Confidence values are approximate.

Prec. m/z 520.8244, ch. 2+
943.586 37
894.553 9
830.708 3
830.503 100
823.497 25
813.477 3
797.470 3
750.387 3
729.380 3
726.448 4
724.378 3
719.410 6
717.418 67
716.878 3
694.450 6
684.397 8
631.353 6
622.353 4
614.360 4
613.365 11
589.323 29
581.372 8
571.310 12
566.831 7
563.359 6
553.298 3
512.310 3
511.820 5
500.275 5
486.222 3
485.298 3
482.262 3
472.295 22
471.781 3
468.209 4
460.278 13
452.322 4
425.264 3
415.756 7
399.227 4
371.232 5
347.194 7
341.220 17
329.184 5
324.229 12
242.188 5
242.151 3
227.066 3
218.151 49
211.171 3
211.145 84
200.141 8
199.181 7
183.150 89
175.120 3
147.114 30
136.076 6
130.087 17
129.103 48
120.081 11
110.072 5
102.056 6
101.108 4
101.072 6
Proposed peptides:
#1 PLIKELEAK [99%]
Modified residues: none; Formula: C48H85N11O14; Monoisotopic mass: 1039.6277 Da; Precursor mass error: +6.2 ppm; Intensity explained: 81%; Bond coverage: 8 of 8; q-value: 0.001; From protein: Sulfite reductase (NADPH) (DEACI_0669, A0A8S0X3E4); Location: 98-106; Observed mass: 1039.634 Da
Peak assignments: 830.503 = y_7, 183.150 = a_2, 211.145 = b_2, 717.418 = y_6, 218.151 = y_2, 129.103 = y_1-H2O, 943.586 = y_8, 147.114 = y_1, 589.323 = y_5, 823.497 = b_7, 472.295 = y_8^2+, 130.087 = y_1-NH3, 460.278 = y_4, 324.229 = b_3, 571.310 = y_5-H2O, 200.141 = y_2-H2O, 581.372 = b_5, 347.194 = y_3, 415.756 = y_7^2+, 563.359 = b_5-H2O, 102.056 = immonium E, 694.450 = b_6, 500.275 = int(KELE), 371.232 = int(IKE), 511.820 = precursor-H2O^2+, 242.188 = int(IK), 329.184 = y_3-H2O, 101.108 = immonium K, 452.322 = b_4, 512.310 = precursor-NH3^2+, 813.477 = y_7-NH3

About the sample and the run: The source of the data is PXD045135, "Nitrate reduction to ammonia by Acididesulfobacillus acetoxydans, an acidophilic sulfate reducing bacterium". The sample derives from Acididesulfobacillus acetoxydans. Sample conditions: strain: DSM 29876; material: cells; medium: anoxic basal medium with glycerol and yeast extract; time: mid-exponential phase; treatment: nitrate as electron acceptor (20 mM nitrate). The proteins underwent trypsin digestion. Tandem mass spectra were obtained on Orbitrap Exploris 480 by means of HCD fragmentation.